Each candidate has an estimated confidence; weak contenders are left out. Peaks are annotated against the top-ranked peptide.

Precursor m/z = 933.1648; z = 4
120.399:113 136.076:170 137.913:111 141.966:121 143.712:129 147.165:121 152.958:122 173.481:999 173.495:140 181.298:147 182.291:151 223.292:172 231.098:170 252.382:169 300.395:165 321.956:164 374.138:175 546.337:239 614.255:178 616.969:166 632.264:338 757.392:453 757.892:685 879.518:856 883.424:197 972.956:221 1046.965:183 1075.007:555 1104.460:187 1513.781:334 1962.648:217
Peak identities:
546.34 y5
879.52 y8
1513.78 y14
757.39 y14²⁺
972.96 y19²⁺
1075.01 y21²⁺
632.26 b7
1104.46 b11
614.26 b7-H2O
374.14 int. PM[Oxidation]E
136.08 imm. Y
757.89 y14²⁺ isotope
Proposed peptides:
- QGSGSSQPM[Oxidation]EVQEGYGFGSGDDPYSSAEPHVSGVKR (tentative, 60%)
- none of these (tentative, 40%)

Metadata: In terms of species, the sample is from Homo sapiens. Conditions of this sample: strain: HEK293 (PKR suppressed); material: cells; time: 48 h after transfection; extract: GFP-Trap pull-down, tryptic digest. The sample was digested using trypsin. Instrument used: Orbitrap Fusion.